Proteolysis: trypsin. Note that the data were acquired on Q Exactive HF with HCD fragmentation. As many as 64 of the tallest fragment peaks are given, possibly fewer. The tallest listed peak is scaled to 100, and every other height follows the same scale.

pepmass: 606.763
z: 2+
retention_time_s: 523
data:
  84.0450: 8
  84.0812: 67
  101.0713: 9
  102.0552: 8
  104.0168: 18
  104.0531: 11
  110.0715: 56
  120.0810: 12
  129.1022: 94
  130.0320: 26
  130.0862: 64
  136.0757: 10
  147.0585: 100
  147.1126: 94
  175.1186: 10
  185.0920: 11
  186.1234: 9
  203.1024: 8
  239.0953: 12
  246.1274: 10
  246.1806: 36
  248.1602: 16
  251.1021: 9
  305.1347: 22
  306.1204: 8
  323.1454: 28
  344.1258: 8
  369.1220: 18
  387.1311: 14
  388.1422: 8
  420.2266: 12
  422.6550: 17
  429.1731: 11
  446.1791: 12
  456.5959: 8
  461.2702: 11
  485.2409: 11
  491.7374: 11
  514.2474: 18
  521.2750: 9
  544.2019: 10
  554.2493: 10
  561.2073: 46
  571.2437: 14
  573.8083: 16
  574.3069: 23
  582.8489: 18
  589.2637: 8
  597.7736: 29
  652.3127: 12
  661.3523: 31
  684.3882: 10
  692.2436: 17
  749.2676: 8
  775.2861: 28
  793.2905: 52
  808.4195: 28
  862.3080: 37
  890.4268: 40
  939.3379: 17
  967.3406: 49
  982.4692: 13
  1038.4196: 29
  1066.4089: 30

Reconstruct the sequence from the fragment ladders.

The precursor at m/z 606.763, charge 2+, has a neutral mass of 1211.511 Da.

Beginning at water plus a proton (19.018), read the y ions from the C-terminus:
y1 147.1126: +128.0948 = K
y2 246.1806: +99.0680 = V
y3 420.2266: +174.0460 = C(+71.04)
y4 521.2750: +101.0484 = T
y5 652.3127: +131.0377 = M
MH+ minus the last y ion: 560.21 = an unresolved gap

b series (read from the N-terminus; start 1.007, a proton):
b? 446.1791: +445.1718 = an unresolved gap
b? 561.2073: +115.0282 = D
b? 692.2436: +131.0363 = M
b? 793.2905: +101.0469 = T
b? 967.3406: +174.0501 = C(+71.04)
b? 1066.4089: +99.0683 = V
The whole peptide (MH+ - H2O) lies 128.10 above the last b ion, matching K

So far the sequence reads [445.1718]DMTC[+71.0371]VK, with masses in place of the unread parts.

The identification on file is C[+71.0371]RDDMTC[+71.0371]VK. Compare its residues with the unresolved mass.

C[+71.0371]RD accounts for the 445.1718 gap (calc. 445.174).
The peptide's calculated mass is 1211.510 Da.

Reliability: firm, 99%
Identified fragments:
84.0812	imm(K-NH3)
104.0531	imm(M)
129.1022	y1-H2O
130.0862	y1-NH3
147.0585	a1
147.1126	y1
246.1806	y2
388.1422	b6-H2O 2+
420.2266	y3
446.1791	b3
521.2750	y4
561.2073	b4
652.3127	y5
692.2436	b5
775.2861	b6-H2O
793.2905	b6
967.3406	b7
1038.4196	a8
1066.4089	b8